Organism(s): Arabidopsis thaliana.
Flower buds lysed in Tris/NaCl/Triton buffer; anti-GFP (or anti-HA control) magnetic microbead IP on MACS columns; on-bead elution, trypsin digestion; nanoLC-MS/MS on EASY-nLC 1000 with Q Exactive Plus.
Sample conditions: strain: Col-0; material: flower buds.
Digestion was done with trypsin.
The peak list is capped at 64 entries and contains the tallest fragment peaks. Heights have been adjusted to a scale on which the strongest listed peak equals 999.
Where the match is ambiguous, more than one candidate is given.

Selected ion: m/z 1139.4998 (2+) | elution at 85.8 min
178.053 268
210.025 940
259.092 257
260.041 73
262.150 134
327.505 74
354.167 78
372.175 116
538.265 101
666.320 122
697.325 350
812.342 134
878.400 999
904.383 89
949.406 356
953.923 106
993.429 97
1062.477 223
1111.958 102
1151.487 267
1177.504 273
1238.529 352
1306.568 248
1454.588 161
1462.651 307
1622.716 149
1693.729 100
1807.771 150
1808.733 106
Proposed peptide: EEIVNAC(cam)GVEDIHDGTNYSR - 90%
Elemental formula: C93H144N28O37S
Theoretical neutral mass: 2276.9968 Da
Precursor mass error: -5.2 ppm
Precursor neutral mass: 2276.985 Da
Peak assignments: 259.092 = b2+; 262.150 = y2+; 354.167 = b3-H2O+; 372.175 = b3+; 697.325 = y6+; 812.342 = y7+; 904.383 = y16++; 949.406 = y8+; 953.923 = y17++; 1062.477 = y9+; 1177.504 = y10+; 1306.568 = y11+; 1462.651 = y13+; 1622.716 = y14+; 1693.729 = y15+; 1807.771 = y16+